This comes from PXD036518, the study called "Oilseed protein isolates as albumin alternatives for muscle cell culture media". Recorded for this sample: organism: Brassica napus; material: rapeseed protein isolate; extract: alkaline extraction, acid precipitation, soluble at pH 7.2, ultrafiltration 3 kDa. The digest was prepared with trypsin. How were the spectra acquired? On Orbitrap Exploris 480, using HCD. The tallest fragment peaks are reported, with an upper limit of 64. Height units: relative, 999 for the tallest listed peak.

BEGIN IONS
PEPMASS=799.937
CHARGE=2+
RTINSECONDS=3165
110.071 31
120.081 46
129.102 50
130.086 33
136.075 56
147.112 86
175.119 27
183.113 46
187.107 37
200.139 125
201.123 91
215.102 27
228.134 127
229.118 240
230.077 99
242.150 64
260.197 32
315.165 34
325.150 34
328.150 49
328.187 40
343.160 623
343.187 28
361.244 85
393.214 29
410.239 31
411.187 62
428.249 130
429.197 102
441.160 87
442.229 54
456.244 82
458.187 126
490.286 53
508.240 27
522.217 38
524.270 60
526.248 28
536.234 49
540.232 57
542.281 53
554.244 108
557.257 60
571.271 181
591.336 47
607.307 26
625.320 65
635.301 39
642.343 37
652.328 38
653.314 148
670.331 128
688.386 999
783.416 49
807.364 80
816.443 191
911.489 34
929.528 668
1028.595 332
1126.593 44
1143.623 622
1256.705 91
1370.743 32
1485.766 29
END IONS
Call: LDNLDVLQPTETIK
Confidence: secure
Other possibilities: n/a
Theoretical neutral mass: 1597.8563 Da
Matched intensity: 84%
Bond coverage: 13 of 13
Fragment ions:
129.102	y1-18
130.086	y1-17
147.112	y1
187.107	int(DV-28)
200.139	int(NL-28)
201.123	a2
215.102	int(DV)
228.134	int(NL)
229.118	b2
230.077	int(DN)
242.150	int(LQ)
260.197	y2
315.165	a3
325.150	b3-18
328.150	int(PTE)
328.187	int(LDV)
343.160	b3
361.244	y3
428.249	a4
429.197	int(PTET)
442.229	int(NLDV)
456.244	b4
458.187	int(DNLD)
490.286	y4
542.281	int(PTETI)
554.244	b5-17
571.271	b5
591.336	y5
652.328	b6-18
653.314	b6-17
688.386	y6
783.416	b7
816.443	y7
911.489	b8
929.528	y8
1028.595	y9
1126.593	y10-17
1143.623	y10
1256.705	y11
1370.743	y12
1485.766	y13